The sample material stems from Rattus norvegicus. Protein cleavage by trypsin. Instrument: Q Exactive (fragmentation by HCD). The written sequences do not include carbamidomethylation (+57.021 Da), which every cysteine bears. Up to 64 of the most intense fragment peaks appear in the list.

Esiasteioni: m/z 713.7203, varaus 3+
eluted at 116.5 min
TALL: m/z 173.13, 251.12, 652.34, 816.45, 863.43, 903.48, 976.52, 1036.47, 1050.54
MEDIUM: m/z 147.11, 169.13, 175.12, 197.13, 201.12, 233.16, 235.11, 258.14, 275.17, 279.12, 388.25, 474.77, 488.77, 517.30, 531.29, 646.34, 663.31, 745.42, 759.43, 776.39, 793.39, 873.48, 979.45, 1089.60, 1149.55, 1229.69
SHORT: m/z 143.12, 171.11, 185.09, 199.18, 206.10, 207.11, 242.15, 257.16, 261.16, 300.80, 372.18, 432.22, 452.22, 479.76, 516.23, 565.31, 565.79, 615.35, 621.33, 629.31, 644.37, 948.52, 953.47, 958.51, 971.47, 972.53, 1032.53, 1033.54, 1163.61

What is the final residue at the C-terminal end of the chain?
Lysine, symbol K.

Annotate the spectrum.
143.12 = int GI-CO, 147.11 = y_1+, 171.11 = int GI, 173.13 = a_2+, 185.09 = int SP, 201.12 = b_2+, 207.11 = int FS-CO, 233.16 = int IF-CO, 235.11 = int FS, 242.15 = int IQ, 257.16 = y_2-H2O+, 258.14 = y_2-NH3+, 261.16 = int IF, 275.17 = y_2+, 372.18 = int IEE, 388.25 = y_3+, 432.22 = b_8++, 452.22 = int VQHS, 479.76 = b_9-H2O++, 488.77 = b_9++, 517.30 = y_4+, 565.31 = b_5+, 629.31 = y_5-NH3+, 646.34 = y_5+, 652.34 = b_6+, 759.43 = y_6+, 816.45 = y_7+, 863.43 = b_8+, 903.48 = y_8+, 958.51 = b_9-H2O+, 976.52 = b_9+, 1032.53 = y_9-H2O+, 1050.54 = y_9+, 1089.60 = b_10+

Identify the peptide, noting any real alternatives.
1. TVVQHSPNLIFSGIEEIQK | 99%

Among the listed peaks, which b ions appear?
b2, b5, b6, b8, b9 and b10.

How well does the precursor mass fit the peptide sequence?
The error is +0.9 ppm relative to the theoretical m/z of 713.7197.

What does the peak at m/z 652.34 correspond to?
What appears at m/z 652.34 is b_6+, namely the first 6 residues (TVVQHS), charge 1+.

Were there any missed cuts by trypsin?
Missed sites: 0.